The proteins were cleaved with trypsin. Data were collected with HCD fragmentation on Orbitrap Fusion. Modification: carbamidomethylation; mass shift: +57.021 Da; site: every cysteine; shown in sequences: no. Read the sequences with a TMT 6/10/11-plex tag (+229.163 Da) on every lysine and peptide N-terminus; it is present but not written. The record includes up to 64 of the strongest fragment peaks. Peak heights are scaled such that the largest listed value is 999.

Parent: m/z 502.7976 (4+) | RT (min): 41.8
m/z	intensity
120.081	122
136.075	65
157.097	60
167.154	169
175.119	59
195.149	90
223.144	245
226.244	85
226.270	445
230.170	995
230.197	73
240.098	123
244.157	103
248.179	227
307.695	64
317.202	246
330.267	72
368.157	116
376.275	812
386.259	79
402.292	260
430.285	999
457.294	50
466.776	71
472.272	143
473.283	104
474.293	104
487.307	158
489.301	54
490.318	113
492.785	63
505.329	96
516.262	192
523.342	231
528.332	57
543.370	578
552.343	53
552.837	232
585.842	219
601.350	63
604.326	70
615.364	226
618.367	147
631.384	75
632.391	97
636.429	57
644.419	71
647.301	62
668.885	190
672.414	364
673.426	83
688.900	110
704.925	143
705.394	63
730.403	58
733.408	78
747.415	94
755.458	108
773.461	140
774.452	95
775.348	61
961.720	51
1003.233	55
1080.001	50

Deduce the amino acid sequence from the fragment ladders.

Taking the precursor at m/z 502.7976 with its charge of 4+, we get a neutral mass of 2007.161 Da.

y series from the C-terminal end, starting value H2O + H+ (19.018):
y1 376.275: +357.257 = K(+229.16)
y3 632.391: +256.116 = tentatively Q + Q
y4 747.415: +115.024 = D
Mass difference, last y ion to MH+: 1260.75 = a gap, left open

Starting from a proton (1.007), the b series reads from the N-terminus:
b1 317.202: +316.195 = S with the terminal +229.16
b2 430.285: +113.083 = L/I
b3 543.370: +113.085 = L/I
b4 672.414: +129.044 = E
b5 773.461: +101.047 = T

b 773.461 plus y 747.415 differs from the neutral mass plus two protons by 488.30 = a mass that would fit K(+229.16) + M

From these steps alone: SLLET[488.30]D[256.116]K. Any L could be I.

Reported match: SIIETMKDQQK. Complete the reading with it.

- MK(+229.16): calculated 488.298, observed 488.30
- QQ: calculated 256.117, observed 256.116
Whole peptide: calculated 2007.164 Da, measured 2007.161.

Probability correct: 99%
Peaks accounted for: 430.285 [b2+]; 230.170 [cleaved tag]; 376.275 [y1+]; 543.370 [b3+]; 672.414 [b4+]; 402.292 [a2+]; 317.202 [b1+]; 552.837 [y5++]; 615.364 [y3-NH3+]; 668.885 [y7++]; 487.307 [y2-NH3+]; 618.367 [y6++]; 773.461 [b5+]; 688.900 [b8++]; 755.458 [b5-H2O+]; 244.157 [y2-NH3++]; 632.391 [y3+]; 747.415 [y4+]; 733.408 [y8++]; 631.384 [b7++]; 644.419 [a4+]; 601.350 [int. KDQ]; 730.403 [y4-NH3+]